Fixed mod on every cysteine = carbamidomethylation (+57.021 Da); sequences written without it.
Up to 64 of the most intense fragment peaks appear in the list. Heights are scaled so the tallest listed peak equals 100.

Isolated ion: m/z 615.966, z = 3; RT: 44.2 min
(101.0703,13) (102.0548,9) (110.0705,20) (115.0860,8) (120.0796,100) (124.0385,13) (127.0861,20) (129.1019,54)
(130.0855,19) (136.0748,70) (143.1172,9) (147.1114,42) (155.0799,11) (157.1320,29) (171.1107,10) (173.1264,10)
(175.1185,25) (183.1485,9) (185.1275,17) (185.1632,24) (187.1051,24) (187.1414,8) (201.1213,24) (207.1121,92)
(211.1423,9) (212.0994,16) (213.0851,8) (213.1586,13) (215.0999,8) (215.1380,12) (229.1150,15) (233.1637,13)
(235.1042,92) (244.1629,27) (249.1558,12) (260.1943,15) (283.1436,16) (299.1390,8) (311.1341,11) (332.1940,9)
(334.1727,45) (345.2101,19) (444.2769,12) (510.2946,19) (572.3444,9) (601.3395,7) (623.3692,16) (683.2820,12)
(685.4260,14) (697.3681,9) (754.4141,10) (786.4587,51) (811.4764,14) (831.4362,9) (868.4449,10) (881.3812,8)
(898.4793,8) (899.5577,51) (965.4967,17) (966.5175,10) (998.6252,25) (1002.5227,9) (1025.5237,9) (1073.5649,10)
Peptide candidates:
* GPDFHEPTPNMLSYLK [very strong, 99%]
Modifications: none
Calculated mass: 1844.8767 Da
Matched intensity: 34%
Bonds covered: 9 of 15
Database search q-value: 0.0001
Protein: Protein PLASTID TRANSCRIPTIONALLY ACTIVE 12, chloroplastic (PTAC12, F4IHY7)
Residues: 404-419
Protein's organism: Arabidopsis thaliana
Peak identities:
(101.0703,13) [unknown] (102.0548,9) [immonium E] (110.0705,20) [immonium H] (115.0860,8) [unknown] (120.0796,100) [immonium F] (124.0385,13) [unknown] (127.0861,20) [a2] (129.1019,54) [y1-H2O]
(130.0855,19) [y1-NH3] (136.0748,70) [immonium Y] (143.1172,9) [unknown] (147.1114,42) [y1] (155.0799,11) [b2] (157.1320,29) [unknown] (171.1107,10) [unknown] (173.1264,10) [unknown]
(175.1185,25) [unknown] (183.1485,9) [unknown] (185.1275,17) [unknown] (185.1632,24) [unknown] (187.1051,24) [unknown] (187.1414,8) [unknown] (201.1213,24) [unknown] (207.1121,92) [unknown]
(211.1423,9) [unknown] (212.0994,16) [unknown] (213.0851,8) [unknown] (213.1586,13) [unknown] (215.0999,8) [unknown] (215.1380,12) [unknown] (229.1150,15) [unknown] (233.1637,13) [unknown]
(235.1042,92) [unknown] (244.1629,27) [unknown] (249.1558,12) [unknown] (260.1943,15) [y2] (283.1436,16) [unknown] (299.1390,8) [unknown] (311.1341,11) [unknown] (332.1940,9) [unknown]
(334.1727,45) [unknown] (345.2101,19) [unknown] (444.2769,12) [unknown] (510.2946,19) [y4] (572.3444,9) [unknown] (601.3395,7) [unknown] (623.3692,16) [y5] (683.2820,12) [b6]
(685.4260,14) [unknown] (697.3681,9) [unknown] (754.4141,10) [y6] (786.4587,51) [unknown] (811.4764,14) [unknown] (831.4362,9) [unknown] (868.4449,10) [y7] (881.3812,8) [b8]
(898.4793,8) [unknown] (899.5577,51) [unknown] (965.4967,17) [y8] (966.5175,10) [unknown] (998.6252,25) [unknown] (1002.5227,9) [unknown] (1025.5237,9) [unknown] (1073.5649,10) [unknown]
Likely also present: SFVITIQVTPK, 2+, precursor 616.87. Ions: b2 at 235.1042; y2 at 244.1629; b3 at 334.1727; y3 at 345.2101; y4 at 444.2769; y7 at 786.4587

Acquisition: The specimen is from Arabidopsis thaliana. The proteins had been digested by trypsin. Recorded on Q Exactive Plus.